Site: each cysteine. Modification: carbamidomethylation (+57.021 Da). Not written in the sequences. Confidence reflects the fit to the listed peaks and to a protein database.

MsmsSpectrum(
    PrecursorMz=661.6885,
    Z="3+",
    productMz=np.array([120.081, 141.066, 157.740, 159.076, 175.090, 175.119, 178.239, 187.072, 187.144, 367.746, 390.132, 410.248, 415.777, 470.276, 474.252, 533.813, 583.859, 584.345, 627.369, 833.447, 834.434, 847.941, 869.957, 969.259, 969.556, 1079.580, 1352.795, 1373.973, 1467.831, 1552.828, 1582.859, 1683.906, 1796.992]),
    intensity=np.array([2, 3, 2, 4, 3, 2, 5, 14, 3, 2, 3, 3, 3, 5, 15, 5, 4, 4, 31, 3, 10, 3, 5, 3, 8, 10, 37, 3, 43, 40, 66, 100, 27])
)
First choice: GELTN[Deamidated]DVSSLLQVRPPTR 0.90
Modified residues: deamidation on N5
Explained intensity: 72%
Bonds covered: 9 of 17
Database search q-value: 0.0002
Taxon: Trichoplusia ni
Precursor neutral mass: 1982.044 Da
Fragment matches: y15 = 1683.91; y14 = 1582.86; y13 = 1467.83; y12 = 1352.80; y11²⁺ = 627.37; y16 = 1796.99; b2 = 187.07; y4 = 470.28; y10²⁺ = 583.86; a2 = 159.08; y15-H2O²⁺ = 833.45; y1 = 175.12

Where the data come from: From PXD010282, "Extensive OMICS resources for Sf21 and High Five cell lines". The study's record names Spodoptera frugiperda and Trichoplusia ni. Experimental condition: strain: High Five; material: cells; extract: tryptic peptides, high pH reversed-phase prefractionated; method: MaxQuant Andromeda peak list, HCD FTMS. The proteins underwent trypsin digestion. Peaks come from MaxQuant's processed lists, in which most multiply charged fragments are given as 1+.